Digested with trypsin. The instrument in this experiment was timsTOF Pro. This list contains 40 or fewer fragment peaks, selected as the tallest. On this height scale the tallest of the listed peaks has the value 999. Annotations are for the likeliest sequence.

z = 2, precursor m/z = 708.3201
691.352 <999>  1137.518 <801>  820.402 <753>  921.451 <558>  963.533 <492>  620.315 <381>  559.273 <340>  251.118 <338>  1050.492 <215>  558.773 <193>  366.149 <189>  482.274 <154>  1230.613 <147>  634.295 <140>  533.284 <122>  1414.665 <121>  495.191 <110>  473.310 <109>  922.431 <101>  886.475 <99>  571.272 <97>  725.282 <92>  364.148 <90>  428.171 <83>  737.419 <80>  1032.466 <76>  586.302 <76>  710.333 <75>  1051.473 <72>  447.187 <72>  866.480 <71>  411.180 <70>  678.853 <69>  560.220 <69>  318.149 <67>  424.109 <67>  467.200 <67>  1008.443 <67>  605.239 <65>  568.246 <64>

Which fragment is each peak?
{"a2": 251.118, "internal FSE": 364.148, "b3": 366.149, "a4": 467.200, "b4": 495.191, "y4": 533.284, "y5": 620.315, "y11-17^2": 634.295, "y6": 691.352, "b6": 725.282, "y7": 820.402, "y8": 921.451, "y9-18": 1032.466, "y9": 1050.492, "y10": 1137.518}

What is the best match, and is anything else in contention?
MFSETEASQVMR
Certainty: confident, 99%

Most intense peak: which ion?
It is y6 at m/z 691.352: the last 6 residues (ASQVMR), charge 1+.

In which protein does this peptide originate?
Mitochondrial import inner membrane translocase subunit tim44 (tim44, O60084), residues 260 to 271.

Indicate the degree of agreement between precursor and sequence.
The m/z calculates to 708.3183, so the error is +2.5 ppm.

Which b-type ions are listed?
b3, b4 and b6.